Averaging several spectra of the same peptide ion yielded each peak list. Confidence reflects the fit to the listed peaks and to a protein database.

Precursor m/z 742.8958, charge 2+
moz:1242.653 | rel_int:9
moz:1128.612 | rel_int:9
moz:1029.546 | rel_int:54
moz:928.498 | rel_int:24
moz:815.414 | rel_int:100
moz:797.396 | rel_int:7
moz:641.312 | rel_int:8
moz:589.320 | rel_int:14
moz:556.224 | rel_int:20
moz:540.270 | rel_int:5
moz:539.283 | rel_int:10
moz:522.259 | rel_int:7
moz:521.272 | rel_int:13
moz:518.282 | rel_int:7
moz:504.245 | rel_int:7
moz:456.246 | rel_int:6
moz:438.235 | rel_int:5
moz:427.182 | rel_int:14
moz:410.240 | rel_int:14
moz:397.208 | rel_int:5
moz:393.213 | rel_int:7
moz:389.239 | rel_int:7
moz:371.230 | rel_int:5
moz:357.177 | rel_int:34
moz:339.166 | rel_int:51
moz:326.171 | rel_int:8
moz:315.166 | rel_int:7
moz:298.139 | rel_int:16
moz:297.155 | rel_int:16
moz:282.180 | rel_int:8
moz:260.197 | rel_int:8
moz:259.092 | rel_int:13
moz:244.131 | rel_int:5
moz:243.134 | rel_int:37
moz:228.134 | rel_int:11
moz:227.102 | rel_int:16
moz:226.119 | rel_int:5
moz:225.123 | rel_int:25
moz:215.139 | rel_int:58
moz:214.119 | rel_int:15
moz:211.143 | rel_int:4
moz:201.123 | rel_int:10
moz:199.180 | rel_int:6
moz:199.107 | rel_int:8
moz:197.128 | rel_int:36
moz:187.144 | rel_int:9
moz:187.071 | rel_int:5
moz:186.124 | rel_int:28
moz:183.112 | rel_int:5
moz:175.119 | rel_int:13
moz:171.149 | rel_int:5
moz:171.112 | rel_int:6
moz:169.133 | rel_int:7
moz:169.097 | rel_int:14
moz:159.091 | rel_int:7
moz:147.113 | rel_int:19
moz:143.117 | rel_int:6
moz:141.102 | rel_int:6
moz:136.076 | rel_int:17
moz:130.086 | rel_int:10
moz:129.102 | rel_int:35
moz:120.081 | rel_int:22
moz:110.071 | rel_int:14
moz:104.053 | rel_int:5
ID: ELNVTLPEAEELK
Probability: 0.99
PTMs: none | Molecular formula: C65H109N15O24 | Calculated mass: 1483.7770 Da | Share of listed intensity explained: 73% | Bond coverage: 10 of 12 | Species: Escherichia coli | Residues the ladder does not order: E1-L2, P7-E8
Peak labels: y1 147.113 | y2 260.197 | y3 389.239 | y4 518.282 | y5 589.320 | y7 815.414 | y8 928.498 | y9 1029.546 | y10 1128.612 | y11 1242.653 | b2 243.134 | b3 357.177 | b4 456.246 | y1-H2O 129.102 | y1-NH3 130.086 | y3-H2O 371.230 | y7-H2O 797.396 | b2-H2O 225.123 | b3-H2O 339.166 | b4-H2O 438.235 | b5-H2O 539.283 | b5-NH3 540.270 | a2 215.139 | int(VT-H2O) 183.112 | int(NV-CO) 186.124 | int(PE-CO) 199.107 | int(VT) 201.123 | int(LP) 211.143 | int(NV) 214.119 | int(PE) 227.102 | int(LN) 228.134 | int(EE) 259.092 | int(NVT-H2O) 297.155 | int(PEA) 298.139 | int(NVT) 315.166 | int(PEAE) 427.182 | int(PEAEE) 556.224

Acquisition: This sample is of Escherichia coli origin. Spectra were acquired by HCD fragmentation.